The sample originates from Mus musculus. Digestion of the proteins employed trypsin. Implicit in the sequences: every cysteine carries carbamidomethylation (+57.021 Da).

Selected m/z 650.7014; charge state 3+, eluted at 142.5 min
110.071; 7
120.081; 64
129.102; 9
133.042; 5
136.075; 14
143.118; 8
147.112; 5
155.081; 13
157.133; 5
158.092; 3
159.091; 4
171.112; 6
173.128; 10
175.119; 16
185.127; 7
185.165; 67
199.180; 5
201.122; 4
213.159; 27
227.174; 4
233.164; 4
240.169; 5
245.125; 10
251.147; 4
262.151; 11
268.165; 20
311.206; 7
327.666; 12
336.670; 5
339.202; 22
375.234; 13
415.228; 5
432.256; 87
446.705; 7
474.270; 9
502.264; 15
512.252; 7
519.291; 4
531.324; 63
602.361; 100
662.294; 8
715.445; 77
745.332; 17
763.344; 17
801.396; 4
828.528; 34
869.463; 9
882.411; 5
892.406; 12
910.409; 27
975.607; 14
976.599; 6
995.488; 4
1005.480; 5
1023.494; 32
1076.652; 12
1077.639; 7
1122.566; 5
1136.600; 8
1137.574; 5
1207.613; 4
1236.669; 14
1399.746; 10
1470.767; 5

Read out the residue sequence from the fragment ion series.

Precursor m/z 650.7014 at 3+ works out to 1949.082 Da neutral mass.

The y-ion series, read from the C-terminus, with a start of 19.018 (water plus a proton):
y1 175.119: +156.101 = R
y2 262.151: +87.032 = S
y3 375.234: +113.083 = L/I
y4 432.256: +57.022 = G
y5 531.324: +99.068 = V
y6 602.361: +71.037 = A
y7 715.445: +113.084 = L/I
y8 828.528: +113.083 = L/I
y9 975.607: +147.079 = F
y10 1076.652: +101.045 = T
y11 1236.669: +160.017 = C(+57.02)
y12 1399.746: +163.077 = Y
y13 1470.767: +71.021 = A
Remainder from the last y ion to MH+: 479.32 = an unassigned stretch

b fragments, read from the N-terminus, starting with one proton (1.007):
b2 213.159: +212.152 = a gap consistent with L/I + V
b 1122.566: +909.407 = an unassigned stretch

From b 213.159, y 1470.767 and the neutral mass: 267.17 = an unassigned stretch

Sequence with mass gaps: [212.152][267.17]AYCTFLLAVGLSR. L = Leu or Ile.

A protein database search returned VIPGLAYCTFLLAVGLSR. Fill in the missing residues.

VI accounts for the 212.152 gap (calc. 212.152).
PGL accounts for the 267.17 gap (calc. 267.158).
Its calculated mass is 1949.081 Da, and the precursor gives 1949.082.

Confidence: 0.99
Fragment assignments: 120.081 is immonium F | 133.042 is immonium C(cam) | 136.075 is immonium Y | 143.118 is internal GL-CO | 155.081 is internal PG | 157.133 is internal LA-CO | 158.092 is y1-NH3 | 171.112 is internal GL | 173.128 is internal LS-CO | 175.119 is y1 | 185.127 is internal LA | 185.165 is a2 | 199.180 is internal LL-CO | 201.122 is internal LS | 213.159 is b2 | 227.174 is internal LL | 245.125 is y2-NH3 | 262.151 is y2 | 268.165 is internal IPG | 339.202 is internal PGLA | 375.234 is y3 | 415.228 is y4-NH3 | 432.256 is y4 | 502.264 is internal PGLAY | 531.324 is y5 | 602.361 is y6 | 662.294 is internal PGLAYC | 715.445 is y7 | 828.528 is y8 | 869.463 is y16^2 | 975.607 is y9 | 1076.652 is y10 | 1122.566 is b10 | 1236.669 is y11 | 1399.746 is y12 | 1470.767 is y13